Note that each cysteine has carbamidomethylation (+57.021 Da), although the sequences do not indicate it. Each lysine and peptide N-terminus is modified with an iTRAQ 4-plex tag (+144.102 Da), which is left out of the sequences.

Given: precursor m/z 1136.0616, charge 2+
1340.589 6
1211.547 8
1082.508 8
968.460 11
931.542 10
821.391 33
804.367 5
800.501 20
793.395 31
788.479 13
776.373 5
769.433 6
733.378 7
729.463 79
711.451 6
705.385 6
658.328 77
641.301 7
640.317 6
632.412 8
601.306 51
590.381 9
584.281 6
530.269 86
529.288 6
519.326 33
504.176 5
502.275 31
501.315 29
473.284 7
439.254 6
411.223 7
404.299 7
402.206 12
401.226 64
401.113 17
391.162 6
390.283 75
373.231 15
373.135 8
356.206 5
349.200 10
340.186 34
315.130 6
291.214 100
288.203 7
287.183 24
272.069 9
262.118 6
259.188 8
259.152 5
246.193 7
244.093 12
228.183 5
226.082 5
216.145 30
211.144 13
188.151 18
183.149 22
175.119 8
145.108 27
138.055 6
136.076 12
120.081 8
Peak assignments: 291.214: y1; 390.283: y2; 519.326: y3; 632.412: y4; 729.463: y5; 800.501: y6; 931.542: y7; 216.145: b1; 287.183: b2; 401.226: b3; 530.269: b4; 601.306: b5; 658.328: b6; 821.391: b7; 968.460: b8; 1082.508: b9; 1211.547: b10; 1340.589: b11; 501.315: y3-H2O; 711.451: y5-H2O; 584.281: b5-NH3; 640.317: b6-H2O; 641.301: b6-NH3; 804.367: b7-NH3; 188.151: a1; 259.188: a2; 373.231: a3; 502.275: a4; 793.395: a7; 183.149: PI-CO internal; 211.144: PI internal; 226.082: NE-H2O internal; 244.093: NE internal; 262.118: FN internal; 315.130: ANE internal; 340.186: PIE internal; 373.135: NEE internal; 391.162: FNE internal; 411.223: APIE internal; 439.254: PIEV internal; 504.176: NEEM internal; 120.081: F immonium; 136.076: Y immonium; 145.108: cleaved tag
Possible peptides:
#1 AANEAGYFNEEMAPIEVK (very high, 99%)
Mods: only the fixed ones
Monoisotopic mass: 2270.1133 Da
Precursor mass error: -2.0 ppm
Cleavages seen: 17 of 17

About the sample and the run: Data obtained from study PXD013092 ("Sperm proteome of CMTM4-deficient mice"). Sample origin: Mus musculus. The sample: material: sperm; itraq mix: Cmtm4 knockout and wild type. Proteolytic enzyme: trypsin. Instrument used: Q Exactive.